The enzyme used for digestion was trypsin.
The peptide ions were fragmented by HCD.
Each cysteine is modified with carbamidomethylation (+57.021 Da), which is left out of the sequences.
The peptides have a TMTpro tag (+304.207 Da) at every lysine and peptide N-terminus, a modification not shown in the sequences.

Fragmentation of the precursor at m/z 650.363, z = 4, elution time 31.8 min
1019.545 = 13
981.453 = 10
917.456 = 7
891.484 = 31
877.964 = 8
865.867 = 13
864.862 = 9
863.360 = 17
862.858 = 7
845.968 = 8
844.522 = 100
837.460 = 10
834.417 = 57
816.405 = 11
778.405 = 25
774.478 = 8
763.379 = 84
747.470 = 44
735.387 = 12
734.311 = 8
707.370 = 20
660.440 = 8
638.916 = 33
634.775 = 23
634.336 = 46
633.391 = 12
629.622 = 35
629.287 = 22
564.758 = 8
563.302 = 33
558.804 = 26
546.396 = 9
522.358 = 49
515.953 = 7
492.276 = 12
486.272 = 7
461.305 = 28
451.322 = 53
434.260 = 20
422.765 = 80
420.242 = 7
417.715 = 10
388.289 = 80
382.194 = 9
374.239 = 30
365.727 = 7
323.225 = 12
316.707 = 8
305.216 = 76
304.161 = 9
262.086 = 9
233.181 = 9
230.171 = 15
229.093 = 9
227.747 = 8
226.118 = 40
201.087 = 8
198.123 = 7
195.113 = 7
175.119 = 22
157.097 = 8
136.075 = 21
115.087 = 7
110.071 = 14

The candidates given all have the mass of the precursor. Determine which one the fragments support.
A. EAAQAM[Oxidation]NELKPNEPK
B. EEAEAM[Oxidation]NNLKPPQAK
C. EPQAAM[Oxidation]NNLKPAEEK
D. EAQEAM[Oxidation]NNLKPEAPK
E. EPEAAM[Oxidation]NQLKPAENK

Select B (EEAEAM[Oxidation]NNLKPPQAK).

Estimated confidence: confident
Fragment ions:
mz,ion
844.522,y5
763.379,b4
422.765,y5^2+
305.216,whole tag
834.417,b5
451.322,y1
522.358,y2
634.336,b3
747.470,y4
226.118,int PQ
563.302,b2
638.916,y6^2+
374.239,y4^2+
434.260,b1
633.391,y3-NH3
735.387,a4
816.405,b5-H2O
981.453,b6
262.086,int M[Oxidation]N
229.093,int NN
546.396,int LK
877.964,b10^2+
660.440,int NLK
774.478,int NNLK
201.087,int EA
195.113,int PP
198.123,int PQ-CO
365.727,y4-NH3^2+
917.456,b6-CH4SO